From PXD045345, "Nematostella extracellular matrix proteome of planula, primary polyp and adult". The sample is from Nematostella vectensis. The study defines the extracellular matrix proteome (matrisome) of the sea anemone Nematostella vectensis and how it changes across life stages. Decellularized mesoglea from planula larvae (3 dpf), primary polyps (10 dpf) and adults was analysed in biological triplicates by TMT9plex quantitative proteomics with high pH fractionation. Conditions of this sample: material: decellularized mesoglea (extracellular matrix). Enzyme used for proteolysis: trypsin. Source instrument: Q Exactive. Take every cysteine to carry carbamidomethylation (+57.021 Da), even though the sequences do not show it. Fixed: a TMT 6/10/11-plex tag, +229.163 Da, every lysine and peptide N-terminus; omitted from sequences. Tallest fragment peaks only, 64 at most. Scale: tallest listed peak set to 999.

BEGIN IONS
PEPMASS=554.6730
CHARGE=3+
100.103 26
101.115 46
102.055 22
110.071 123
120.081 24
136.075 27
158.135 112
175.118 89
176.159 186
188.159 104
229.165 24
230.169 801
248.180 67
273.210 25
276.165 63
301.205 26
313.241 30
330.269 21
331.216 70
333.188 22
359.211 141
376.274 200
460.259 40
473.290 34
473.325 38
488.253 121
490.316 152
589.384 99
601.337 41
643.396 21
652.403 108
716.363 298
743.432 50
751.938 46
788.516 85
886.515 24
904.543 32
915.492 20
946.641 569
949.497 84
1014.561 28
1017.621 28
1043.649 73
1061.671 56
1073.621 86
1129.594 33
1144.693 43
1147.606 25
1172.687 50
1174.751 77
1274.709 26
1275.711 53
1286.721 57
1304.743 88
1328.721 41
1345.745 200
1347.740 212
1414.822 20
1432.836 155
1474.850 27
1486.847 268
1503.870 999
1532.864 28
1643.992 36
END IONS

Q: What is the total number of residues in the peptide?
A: It has 8 residues.

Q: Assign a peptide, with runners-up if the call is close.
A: EELDKVNK - 99%

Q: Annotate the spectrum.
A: 376.274 -> y1, 490.316 -> y2, 589.384 -> y3, 946.641 -> y4, 1061.671 -> y5, 1174.751 -> y6, 652.403 -> y7²⁺, 359.211 -> b1, 488.253 -> b2, 601.337 -> b3, 716.363 -> b4, 1073.621 -> b5, 1172.687 -> b6, 1286.721 -> b7, 473.290 -> y2-NH3, 1043.649 -> y5-H2O, 643.396 -> y7-H2O²⁺, 331.216 -> a1, 460.259 -> a2, 1144.693 -> a6, 102.055 -> imm E, 230.169 -> tag ion